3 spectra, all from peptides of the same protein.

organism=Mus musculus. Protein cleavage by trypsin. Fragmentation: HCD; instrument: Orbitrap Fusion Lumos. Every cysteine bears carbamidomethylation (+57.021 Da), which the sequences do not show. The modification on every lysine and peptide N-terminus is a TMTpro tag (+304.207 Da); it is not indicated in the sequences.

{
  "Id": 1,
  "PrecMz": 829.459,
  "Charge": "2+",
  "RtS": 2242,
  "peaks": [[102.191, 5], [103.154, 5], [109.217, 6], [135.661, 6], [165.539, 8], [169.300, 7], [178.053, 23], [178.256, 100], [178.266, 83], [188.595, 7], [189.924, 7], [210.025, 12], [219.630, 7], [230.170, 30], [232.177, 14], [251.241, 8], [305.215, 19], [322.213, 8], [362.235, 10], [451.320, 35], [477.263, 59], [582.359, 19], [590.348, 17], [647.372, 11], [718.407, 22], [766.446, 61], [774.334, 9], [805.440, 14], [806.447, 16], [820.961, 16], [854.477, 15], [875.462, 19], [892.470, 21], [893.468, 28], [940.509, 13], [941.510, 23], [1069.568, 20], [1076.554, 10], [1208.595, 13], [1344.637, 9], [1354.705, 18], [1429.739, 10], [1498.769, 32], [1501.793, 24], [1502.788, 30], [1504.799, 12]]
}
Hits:
1. GDLGASSPSMK [99%]
What each peak is:
- tag ion, 305.215
- b1, 362.235
- y1, 451.320
- b2, 477.263
- y2, 582.359
- b3, 590.348
- b4, 647.372
- b5, 718.407
- y4, 766.446
- b6, 805.440
- b7, 892.470
- y6, 940.509
- b9, 1076.554

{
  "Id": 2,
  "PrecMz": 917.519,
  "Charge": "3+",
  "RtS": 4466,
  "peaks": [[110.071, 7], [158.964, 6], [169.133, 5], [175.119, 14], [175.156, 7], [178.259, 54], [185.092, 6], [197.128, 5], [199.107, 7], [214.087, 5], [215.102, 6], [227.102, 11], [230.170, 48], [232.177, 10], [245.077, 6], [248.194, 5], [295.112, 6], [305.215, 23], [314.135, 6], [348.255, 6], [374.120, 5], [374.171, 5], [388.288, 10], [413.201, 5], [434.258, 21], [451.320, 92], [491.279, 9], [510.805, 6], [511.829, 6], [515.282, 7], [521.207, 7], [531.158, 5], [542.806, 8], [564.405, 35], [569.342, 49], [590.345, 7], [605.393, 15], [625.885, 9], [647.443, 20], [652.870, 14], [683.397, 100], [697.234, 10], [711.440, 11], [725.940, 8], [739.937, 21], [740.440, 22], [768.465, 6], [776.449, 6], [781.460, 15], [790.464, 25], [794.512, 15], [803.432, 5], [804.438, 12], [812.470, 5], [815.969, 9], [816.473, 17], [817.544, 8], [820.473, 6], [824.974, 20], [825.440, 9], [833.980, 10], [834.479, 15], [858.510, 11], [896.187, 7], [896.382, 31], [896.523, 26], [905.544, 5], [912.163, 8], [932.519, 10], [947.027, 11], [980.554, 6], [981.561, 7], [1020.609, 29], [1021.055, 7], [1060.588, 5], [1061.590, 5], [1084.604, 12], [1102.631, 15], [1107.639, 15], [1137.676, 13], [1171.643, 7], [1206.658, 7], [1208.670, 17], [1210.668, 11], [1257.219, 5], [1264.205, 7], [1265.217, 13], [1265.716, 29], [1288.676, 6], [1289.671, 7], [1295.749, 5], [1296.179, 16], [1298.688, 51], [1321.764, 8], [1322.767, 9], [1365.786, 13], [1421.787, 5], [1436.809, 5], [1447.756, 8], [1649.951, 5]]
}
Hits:
1. EGVKDIDITSPEFM[Oxidation]IK [99%]
What each peak is:
- tag ion, 305.215
- int(SPE), 314.135
- int(PEF), 374.171
- b1, 434.258
- y1, 451.320
- b2, 491.279
- y6-CH4SO++, 510.805
- b4++, 511.829
- int(PEFM[Oxidation]), 521.207
- y6++, 542.806
- y2, 564.405
- b5++, 569.342
- b3, 590.345
- b6++, 625.885
- y3-CH4SO, 647.443
- b7++, 683.397
- y3, 711.440
- b8++, 739.937
- b8++ iso1, 740.440
- int(KDID), 776.449
- b9-H2O++, 781.460
- b9++, 790.464
- y4-CH4SO, 794.512
- b10-H2O++, 824.974
- b10++, 833.980
- b10++ iso1, 834.479
- y4, 858.510
- precursor-CH4SO+++, 896.187
- b12++, 947.027
- y6-CH4SO, 1020.609
- y6, 1084.604
- y7-CH4SO, 1107.639
- b5, 1137.676
- y7, 1171.643
- y9-CH4SO, 1321.764
- y9-CH4SO iso1, 1322.767
- b7, 1365.786

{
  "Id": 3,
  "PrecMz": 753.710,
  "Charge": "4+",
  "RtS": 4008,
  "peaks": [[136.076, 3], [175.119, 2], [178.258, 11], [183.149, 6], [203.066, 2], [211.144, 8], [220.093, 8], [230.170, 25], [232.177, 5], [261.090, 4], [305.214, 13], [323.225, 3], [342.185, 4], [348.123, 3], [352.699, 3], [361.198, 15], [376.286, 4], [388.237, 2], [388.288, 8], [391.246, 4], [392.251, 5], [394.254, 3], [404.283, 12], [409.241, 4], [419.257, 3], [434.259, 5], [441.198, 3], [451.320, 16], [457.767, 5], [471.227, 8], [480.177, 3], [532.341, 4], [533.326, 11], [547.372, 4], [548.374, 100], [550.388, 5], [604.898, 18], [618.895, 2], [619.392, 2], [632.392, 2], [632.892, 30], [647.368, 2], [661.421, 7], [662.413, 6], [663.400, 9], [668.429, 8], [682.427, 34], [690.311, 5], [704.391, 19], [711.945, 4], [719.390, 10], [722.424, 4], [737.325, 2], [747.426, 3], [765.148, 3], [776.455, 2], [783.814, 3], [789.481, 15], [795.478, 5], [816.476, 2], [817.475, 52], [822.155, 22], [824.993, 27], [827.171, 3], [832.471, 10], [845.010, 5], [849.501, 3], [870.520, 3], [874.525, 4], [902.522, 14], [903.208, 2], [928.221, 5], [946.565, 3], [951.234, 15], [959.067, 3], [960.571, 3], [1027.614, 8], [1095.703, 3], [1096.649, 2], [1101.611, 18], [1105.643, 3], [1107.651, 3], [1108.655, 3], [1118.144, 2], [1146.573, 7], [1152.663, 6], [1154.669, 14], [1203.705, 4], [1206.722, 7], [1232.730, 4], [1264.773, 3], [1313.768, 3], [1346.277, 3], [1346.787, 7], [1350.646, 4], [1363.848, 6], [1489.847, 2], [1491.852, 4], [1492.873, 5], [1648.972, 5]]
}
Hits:
1. VEGEIKVPEVDIKDPK [99%]
What each peak is:
- tag ion, 305.214
- a1, 376.286
- b1, 404.283
- int(PEVD), 441.198
- y1, 451.320
- b2, 533.326
- y2, 548.374
- y5++, 604.898
- b6++, 632.892
- int(DIK), 661.421
- y6++, 662.413
- y3, 663.400
- b7++, 682.427
- y7++, 711.945
- b4, 719.390
- y12+++, 765.148
- b13+++, 783.814
- b9++, 795.478
- y9-NH3++, 816.476
- b14+++, 822.155
- y9++, 824.993
- y14+++, 827.171
- b5, 832.471
- b10++, 845.010
- y10++, 874.525
- b11++, 902.522
- b12++, 959.067
- y4, 1095.703
- b14++, 1232.730
- b6, 1264.773
- b7, 1363.848
- y9, 1648.972

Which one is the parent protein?
AHNAK nucleoprotein (Ahnak, E9Q616).